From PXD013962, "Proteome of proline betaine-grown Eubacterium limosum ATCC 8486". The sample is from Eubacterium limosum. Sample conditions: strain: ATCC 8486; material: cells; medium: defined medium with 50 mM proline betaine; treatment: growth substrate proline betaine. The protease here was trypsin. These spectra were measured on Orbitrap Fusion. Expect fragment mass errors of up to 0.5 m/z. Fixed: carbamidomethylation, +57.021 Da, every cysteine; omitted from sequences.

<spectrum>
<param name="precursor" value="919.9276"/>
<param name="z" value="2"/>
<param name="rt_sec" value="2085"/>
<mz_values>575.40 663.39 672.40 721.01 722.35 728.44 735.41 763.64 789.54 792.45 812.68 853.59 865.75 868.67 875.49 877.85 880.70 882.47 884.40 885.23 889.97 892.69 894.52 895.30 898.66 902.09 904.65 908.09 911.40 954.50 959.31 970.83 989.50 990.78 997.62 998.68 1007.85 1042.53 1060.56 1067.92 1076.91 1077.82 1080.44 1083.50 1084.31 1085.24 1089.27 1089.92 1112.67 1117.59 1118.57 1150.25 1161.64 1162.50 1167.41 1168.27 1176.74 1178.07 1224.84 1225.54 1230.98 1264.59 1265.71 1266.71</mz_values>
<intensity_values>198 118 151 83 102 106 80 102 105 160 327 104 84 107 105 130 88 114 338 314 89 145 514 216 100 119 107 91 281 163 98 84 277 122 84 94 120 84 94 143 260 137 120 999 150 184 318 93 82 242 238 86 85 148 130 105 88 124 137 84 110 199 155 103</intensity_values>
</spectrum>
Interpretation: DFAQIFGADDSPEGLEK (highly likely)
Monoisotopic mass: 1837.8370 Da
Precursor error: +2.0 ppm
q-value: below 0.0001
Order not fixed by the main ion series: D1-F6, P12-K17
Peaks accounted for:
y9	989.50
y11	1117.59
y12 or b12	1264.59
y5 or b5	575.40
y6	672.40
b10	1080.44
b6	722.35
y10	1060.56
y10-H2O	1042.53